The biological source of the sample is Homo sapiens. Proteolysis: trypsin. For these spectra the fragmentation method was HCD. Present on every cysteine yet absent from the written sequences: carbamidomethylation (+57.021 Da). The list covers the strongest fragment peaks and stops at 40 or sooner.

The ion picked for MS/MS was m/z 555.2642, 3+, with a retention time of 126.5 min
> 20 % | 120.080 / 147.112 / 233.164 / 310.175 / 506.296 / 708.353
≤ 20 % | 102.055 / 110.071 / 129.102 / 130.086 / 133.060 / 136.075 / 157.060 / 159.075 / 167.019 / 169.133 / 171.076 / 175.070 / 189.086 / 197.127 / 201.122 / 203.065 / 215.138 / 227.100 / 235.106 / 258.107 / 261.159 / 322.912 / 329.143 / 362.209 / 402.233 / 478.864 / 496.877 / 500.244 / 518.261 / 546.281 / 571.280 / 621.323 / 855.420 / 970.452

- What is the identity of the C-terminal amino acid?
  K (lysine).

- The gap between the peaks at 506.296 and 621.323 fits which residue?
  The observed gap, 115.027, agrees with the residue mass of aspartate (D), 115.027.

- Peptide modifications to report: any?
  No, none.

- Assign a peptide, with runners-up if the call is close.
  FITSSASDFSDPVYK
Probability: 99%
Competing matches: none close

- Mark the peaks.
  120.080  immonium F
129.102  y1-H2O+
130.086  y1-NH3+
136.075  immonium Y
147.112  y1+
157.060  int. SS-H2O
159.075  int. SA
169.133  int. PV-CO
171.076  int. TS-H2O
175.070  int. SS
189.086  int. TS
197.127  int. PV
203.065  int. SD
215.138  int. IT
233.164  a2+
235.106  int. FS
261.159  b2+
310.175  y2+
362.209  b3+
506.296  y4+
518.261  b5-H2O+
621.323  y5+
708.353  y6+
855.420  y7+
970.452  y8+

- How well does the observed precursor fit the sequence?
  Calculated m/z 555.2665 implies an error of -4.2 ppm.

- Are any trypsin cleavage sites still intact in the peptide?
  None.

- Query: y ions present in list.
  y1, y2, y4, y5, y6, y7 and y8.